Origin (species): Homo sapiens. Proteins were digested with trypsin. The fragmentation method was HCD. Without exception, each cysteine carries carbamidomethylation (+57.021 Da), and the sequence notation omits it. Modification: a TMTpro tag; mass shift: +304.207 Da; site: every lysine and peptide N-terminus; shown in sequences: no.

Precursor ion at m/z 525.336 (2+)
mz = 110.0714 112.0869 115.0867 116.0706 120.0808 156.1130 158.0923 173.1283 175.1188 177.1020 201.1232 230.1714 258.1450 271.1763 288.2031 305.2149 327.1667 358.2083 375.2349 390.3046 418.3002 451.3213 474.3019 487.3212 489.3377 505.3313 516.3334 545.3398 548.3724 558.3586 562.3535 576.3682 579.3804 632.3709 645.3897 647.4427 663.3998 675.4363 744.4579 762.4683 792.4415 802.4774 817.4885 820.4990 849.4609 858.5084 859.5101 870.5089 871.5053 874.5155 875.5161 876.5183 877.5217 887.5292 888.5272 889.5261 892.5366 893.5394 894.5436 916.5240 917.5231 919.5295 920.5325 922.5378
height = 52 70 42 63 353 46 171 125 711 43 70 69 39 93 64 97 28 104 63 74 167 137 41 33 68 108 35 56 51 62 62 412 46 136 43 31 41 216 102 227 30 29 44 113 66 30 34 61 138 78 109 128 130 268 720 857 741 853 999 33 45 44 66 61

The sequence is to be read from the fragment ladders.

The precursor ion at m/z 525.336 carries charge 2+, so its neutral mass is 1048.657 Da.

Starting from water plus a proton (19.018), the y series reads from the C-terminus:
y1 175.1188: +156.1010 = R
y2 288.2031: +113.0843 = L/I
y3 375.2349: +87.0318 = S
y4 474.3019: +99.0670 = V
y5 545.3398: +71.0379 = A
y6 632.3709: +87.0311 = S
Between the last y ion and the whole peptide (MH+): 417.29 = L/I with the terminal +304.21

The b ions, taken from the N-terminus, build up from a proton (1.007):
b1 418.3002: +417.2929 = L/I with the terminal +304.21
b2 505.3313: +87.0311 = S
b3 576.3682: +71.0369 = A
b4 675.4363: +99.0681 = V
b5 762.4683: +87.0320 = S
Delta mass, final b ion to full peptide (MH+ minus water): 269.19 = a gap that fits L/I + R (order open)

LSAVSLR matches; calculated mass 1048.657 Da. The ladders do not distinguish L from I.

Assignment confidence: secure
Peak annotations: 175.12 = y1 +R, 288.20 = y2 +L, 375.23 = y3 +S, 474.30 = y4 +V, 545.34 = y5 +A, 632.37 = y6 +S, 418.30 = b1 +L, 505.33 = b2 +S, 576.37 = b3 +A, 675.44 = b4 +V, 762.47 = b5 +S, 158.09 = y1-NH3, 271.18 = y2-NH3, 358.21 = y3-NH3, 487.32 = b2-H2O, 558.36 = b3-H2O, 744.46 = b5-H2O, 390.30 = a1, 548.37 = a3, 647.44 = a4, 516.33 = p-H2O++, 258.15 = internal SAV, 112.09 = imm R-NH3, 305.21 = tag ion